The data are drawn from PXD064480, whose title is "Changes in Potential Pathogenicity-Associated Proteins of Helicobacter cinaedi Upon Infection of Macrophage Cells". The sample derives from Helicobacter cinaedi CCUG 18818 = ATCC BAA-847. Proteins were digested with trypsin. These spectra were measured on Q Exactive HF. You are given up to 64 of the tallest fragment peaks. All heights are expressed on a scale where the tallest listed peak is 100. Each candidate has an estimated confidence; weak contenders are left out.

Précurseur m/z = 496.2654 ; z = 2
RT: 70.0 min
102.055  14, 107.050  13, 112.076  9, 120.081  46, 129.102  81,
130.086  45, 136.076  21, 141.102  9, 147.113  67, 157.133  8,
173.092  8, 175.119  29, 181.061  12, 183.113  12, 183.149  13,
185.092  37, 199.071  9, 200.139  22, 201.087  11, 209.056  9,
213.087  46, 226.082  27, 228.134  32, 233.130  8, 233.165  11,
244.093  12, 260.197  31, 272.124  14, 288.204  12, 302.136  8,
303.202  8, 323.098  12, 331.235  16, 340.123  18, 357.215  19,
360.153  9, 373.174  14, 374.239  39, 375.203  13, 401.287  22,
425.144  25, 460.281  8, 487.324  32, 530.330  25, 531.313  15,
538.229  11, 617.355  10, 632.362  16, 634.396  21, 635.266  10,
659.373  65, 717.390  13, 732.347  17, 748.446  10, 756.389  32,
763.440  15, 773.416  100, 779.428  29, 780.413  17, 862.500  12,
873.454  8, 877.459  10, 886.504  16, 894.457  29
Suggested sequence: ENNFLNIK
Confidence in the match: confident
Modifications: none
Theoretical neutral mass: 990.5134 Da
Error: +2.8 ppm
Bonds covered: 6 of 7
Neutral mass: 990.516 Da
Residues the ladder does not order: E1-N2
Assigned peaks: a1 at 102.055, Imm-F at 120.081, y1-H2O at 129.102, y1-NH3 at 130.086, y1 at 147.113, b2-H2O at 226.082, b2 at 244.093, y2 at 260.197, b3-H2O at 340.123, y3-NH3 at 357.215, y3 at 374.239, NFL internal at 375.203, y4 at 487.324, y5 at 634.396